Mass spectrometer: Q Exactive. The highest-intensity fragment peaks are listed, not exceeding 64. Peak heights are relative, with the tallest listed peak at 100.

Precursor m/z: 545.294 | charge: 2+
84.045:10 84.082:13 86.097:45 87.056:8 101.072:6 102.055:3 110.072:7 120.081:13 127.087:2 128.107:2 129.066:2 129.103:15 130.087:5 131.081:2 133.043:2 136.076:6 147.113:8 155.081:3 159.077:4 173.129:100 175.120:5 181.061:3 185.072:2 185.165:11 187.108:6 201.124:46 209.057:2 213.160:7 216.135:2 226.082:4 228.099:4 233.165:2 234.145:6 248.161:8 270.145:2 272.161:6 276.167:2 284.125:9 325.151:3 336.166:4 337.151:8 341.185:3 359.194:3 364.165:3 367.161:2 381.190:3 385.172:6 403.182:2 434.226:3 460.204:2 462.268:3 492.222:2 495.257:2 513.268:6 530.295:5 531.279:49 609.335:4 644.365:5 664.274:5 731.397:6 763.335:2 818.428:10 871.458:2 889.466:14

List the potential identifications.
SLASSLPGQ(+0.98)TK
Confidence: secure

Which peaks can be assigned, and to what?
147.113 y1; 248.161 y2; 434.226 y4; 531.279 y5; 644.365 y6; 731.397 y7; 818.428 y8; 889.466 y9; 201.124 b2; 272.161 b3; 359.194 b4; 129.103 y1-H2O; 130.087 y1-NH3; 513.268 y5-H2O; 871.458 y9-H2O; 341.185 b4-H2O; 173.129 a2; 127.087 int PG-CO; 131.081 int AS-CO; 155.081 int PG; 159.077 int AS; 284.125 int PGQ(+0.98); 385.172 int PGQ(+0.98)T; 84.082 imm(K-NH3); 86.097 imm(L/I)

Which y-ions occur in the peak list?
y1, y2, y4, y5, y6, y7, y8 and y9.

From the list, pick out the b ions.
b2, b3 and b4.